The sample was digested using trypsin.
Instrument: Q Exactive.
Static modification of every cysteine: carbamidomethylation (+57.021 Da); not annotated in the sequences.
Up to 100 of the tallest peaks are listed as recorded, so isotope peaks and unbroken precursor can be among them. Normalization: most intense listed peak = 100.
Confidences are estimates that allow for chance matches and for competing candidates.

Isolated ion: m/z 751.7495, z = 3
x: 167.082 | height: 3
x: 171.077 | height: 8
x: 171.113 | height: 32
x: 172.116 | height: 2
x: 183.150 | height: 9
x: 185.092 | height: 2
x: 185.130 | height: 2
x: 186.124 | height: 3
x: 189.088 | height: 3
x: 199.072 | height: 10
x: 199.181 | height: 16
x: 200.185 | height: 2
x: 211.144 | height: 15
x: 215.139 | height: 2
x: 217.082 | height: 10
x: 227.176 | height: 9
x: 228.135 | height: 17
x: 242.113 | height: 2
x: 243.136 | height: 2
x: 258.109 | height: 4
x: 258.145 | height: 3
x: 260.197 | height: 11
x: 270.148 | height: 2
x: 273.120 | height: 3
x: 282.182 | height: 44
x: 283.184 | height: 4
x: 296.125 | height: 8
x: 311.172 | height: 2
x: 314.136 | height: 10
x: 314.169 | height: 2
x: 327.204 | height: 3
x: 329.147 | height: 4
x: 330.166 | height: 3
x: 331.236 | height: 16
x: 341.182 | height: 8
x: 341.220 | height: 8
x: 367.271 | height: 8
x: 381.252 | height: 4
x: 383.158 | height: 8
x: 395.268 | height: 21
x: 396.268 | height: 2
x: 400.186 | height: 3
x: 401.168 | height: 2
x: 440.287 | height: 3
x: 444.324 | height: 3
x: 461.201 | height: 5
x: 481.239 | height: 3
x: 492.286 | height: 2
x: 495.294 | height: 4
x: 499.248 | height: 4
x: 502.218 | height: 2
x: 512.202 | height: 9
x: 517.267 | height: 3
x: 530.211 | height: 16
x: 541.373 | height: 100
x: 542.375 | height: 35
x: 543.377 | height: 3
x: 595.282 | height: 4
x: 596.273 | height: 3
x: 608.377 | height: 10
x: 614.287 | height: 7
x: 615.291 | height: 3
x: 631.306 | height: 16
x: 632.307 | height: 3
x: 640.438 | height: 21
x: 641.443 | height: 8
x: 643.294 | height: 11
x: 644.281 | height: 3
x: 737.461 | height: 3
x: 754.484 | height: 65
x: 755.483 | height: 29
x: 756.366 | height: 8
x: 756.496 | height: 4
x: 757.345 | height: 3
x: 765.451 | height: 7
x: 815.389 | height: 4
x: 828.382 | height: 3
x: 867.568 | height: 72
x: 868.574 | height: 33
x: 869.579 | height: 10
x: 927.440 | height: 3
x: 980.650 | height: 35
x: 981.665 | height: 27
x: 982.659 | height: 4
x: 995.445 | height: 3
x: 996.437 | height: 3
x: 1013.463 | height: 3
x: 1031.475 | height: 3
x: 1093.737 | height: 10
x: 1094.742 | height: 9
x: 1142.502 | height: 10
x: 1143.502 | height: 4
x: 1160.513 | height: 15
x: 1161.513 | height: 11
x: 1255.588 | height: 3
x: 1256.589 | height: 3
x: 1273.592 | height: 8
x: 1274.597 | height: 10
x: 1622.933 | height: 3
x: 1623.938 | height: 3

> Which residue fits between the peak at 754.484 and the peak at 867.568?
The gap comes to 113.084. The residue that fits is leucine or isoleucine (L/I), residue mass 113.084.

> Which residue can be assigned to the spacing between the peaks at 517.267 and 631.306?
Delta = 114.039; match: asparagine (N) (residue mass 114.043).

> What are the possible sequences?
AVSTSANPSESEIIINVPLALK (confidence 99%)

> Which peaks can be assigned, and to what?
mz,ion
260.197,y2
331.236,y3
444.324,y4
541.373,y5
640.438,y6
754.484,y7
867.568,y8
980.650,y9
1093.737,y10
1622.933,y15
171.113,b2
258.145,b3
517.267,b6
631.306,b7
815.389,b9
1031.475,b11
1160.513,b12
1273.592,b13
737.461,y7-NH3
341.182,b4-H2O
499.248,b6-H2O
614.287,b7-NH3
1013.463,b11-H2O
1142.502,b12-H2O
1255.588,b13-H2O
167.082,int(PS-H2O)
171.077,int(ST-H2O)
183.150,int(PL-CO)
185.092,int(PS)
185.130,int(LA)
189.088,int(ST)
199.072,int(SE-H2O)
199.181,int(II-CO)
211.144,int(PL)
215.139,int(EI-CO)
217.082,int(SE)
227.176,int(II)
228.135,int(IN)
243.136,int(EI)
273.120,int(SAN)
282.182,int(PLA)
296.125,int(PSE-H2O)
311.172,int(NVP)
314.136,int(PSE)
327.204,int(INV)
330.166,int(SEI)
341.220,int(IIN)
381.252,int(VPLA)
395.268,int(PLAL)
401.168,int(PSES)
440.287,int(IINV)
530.211,int(PSESE)
643.294,int(PSESEI)
172.116,b2 iso1
200.185,int(II-CO) iso1
283.184,int(PLA) iso1
396.268,int(PLAL) iso1
542.375,y5 iso1
543.377,y5 iso2
615.291,b7-NH3 iso1
632.307,b7 iso1
641.443,y6 iso1
755.483,y7 iso1
868.574,y8 iso1
869.579,y8 iso2
1094.742,y10 iso1
1143.502,b12-H2O iso1
1161.513,b12 iso1
1256.589,b13-H2O iso1
1274.597,b13 iso1
1623.938,y15 iso1

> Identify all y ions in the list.
y2, y3, y4, y5, y6, y7, y8, y9, y10 and y15.